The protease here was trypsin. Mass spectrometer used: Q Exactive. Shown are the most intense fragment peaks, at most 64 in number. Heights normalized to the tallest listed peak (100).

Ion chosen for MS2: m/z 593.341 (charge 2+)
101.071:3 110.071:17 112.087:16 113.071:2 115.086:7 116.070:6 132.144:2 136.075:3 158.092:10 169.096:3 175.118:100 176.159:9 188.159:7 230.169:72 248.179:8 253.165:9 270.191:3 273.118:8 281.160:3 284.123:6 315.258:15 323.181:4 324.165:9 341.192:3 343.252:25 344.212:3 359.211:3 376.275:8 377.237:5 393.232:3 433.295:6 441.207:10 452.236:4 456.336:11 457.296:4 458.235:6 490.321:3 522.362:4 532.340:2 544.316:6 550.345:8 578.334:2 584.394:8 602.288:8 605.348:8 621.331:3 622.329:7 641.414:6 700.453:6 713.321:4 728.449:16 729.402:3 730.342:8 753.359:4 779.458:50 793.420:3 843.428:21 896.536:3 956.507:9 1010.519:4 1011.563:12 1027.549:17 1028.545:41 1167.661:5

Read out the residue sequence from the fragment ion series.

Precursor m/z 593.341 at 2+ works out to 1184.667 Da neutral mass.

y ions read from the C-terminal end; the starting point is water plus a proton (19.018):
y1 175.118: +156.100 = R
y ion 458.235: +283.117 = a gap, perhaps P + W
y ion 602.288: +144.053 = a gap, perhaps G + S
y ion 730.342: +128.054 = Q
y ion 843.428: +113.086 = L/I
From the last y ion to the intact peptide (MH+): 342.25 = L/I with the terminal +229.16

b series, read from the N-terminus, starting from a proton (1.007):
b1 343.252: +342.245 = L/I with the terminal +229.16
b2 456.336: +113.084 = L/I
b3 584.394: +128.058 = Q
b4 641.414: +57.020 = G
b5 728.449: +87.035 = S
b7 896.536: +168.087 = a gap, perhaps A + P
b8 1011.563: +115.027 = D
From the final b ion to the full peptide (MH+, water subtracted): 156.10 = R

Combined: (tmt)-LLQGS[gap 168.087]DR. These steps give only the mass of each gap. Each L may be isoleucine.

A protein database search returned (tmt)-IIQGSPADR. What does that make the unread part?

168.087 = PA (calculated 168.090)
The whole peptide comes to 1184.672 Da, against 1184.667 measured.

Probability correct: 99%
Fragment matches: imm Q at 101.071, imm R-NH3 at 112.087, y1-NH3 at 158.092, y1 at 175.118, whole tag at 230.169, y2-NH3 at 273.118, internal-PAD at 284.123, a1 at 315.258, b1 at 343.252, y4-NH3 at 441.207, b2 at 456.336, y4 at 458.235, b3 at 584.394, y6 at 602.288, b4 at 641.414, a5 at 700.453, y7-NH3 at 713.321, b5 at 728.449, y7 at 730.342, y8 at 843.428, b7 at 896.536, b8 at 1011.563